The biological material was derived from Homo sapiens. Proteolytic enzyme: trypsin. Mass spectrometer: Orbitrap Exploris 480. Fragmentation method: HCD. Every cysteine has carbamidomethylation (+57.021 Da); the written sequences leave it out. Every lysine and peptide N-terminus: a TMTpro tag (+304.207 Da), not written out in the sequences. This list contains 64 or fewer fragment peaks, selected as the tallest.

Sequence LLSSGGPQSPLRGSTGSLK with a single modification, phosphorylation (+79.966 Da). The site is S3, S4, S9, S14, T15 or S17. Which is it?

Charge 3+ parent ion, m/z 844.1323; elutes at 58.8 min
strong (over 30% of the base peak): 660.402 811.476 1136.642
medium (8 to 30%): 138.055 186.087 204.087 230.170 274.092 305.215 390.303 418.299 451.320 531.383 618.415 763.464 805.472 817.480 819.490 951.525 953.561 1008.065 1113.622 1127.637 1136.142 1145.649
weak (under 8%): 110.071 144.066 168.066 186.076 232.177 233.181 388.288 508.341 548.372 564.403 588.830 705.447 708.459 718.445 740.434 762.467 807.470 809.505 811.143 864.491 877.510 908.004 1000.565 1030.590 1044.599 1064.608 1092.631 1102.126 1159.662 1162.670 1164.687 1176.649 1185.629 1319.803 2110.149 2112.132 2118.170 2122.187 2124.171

Position of the modification: S9. Written out: LLSSGGPQS(+79.97)PLRGSTGSLK. The observation of b4 at 705.447, b5 at 762.467 and b6 at 819.490 is consistent with S9 and inconsistent with S4. Placement on S9 fits y10^2+ at 660.402, y7 at 953.561 and y10 at 1319.803; placement on S14 does not. ion(s): b3 at 618.415, b5 at 762.467 and b6 at 819.490 | fits: S9 | does not fit: S3.

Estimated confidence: confident
Interpreted peaks:
y1 451.32
y2 564.40
y4 708.46
y5 809.51
y7 953.56
y10 1319.80
y10^2+ 660.40
b1 418.30
b2 531.38
b3 618.42
b4 705.45
b5 762.47
b6 819.49
b8 1044.60
y8-NH3 1092.63
y13-H3PO4^2+ 807.47
y15-H3PO4^2+ 864.49
y16-H3PO4^2+ 908.00
y17-H3PO4^2+ 951.53
y18-H3PO4^2+ 1008.07
b9-H3PO4 1113.62
b12-H3PO4^2+ 740.43
a1 390.30
precursor-H3PO4^3+ 811.48
cleaved tag 305.22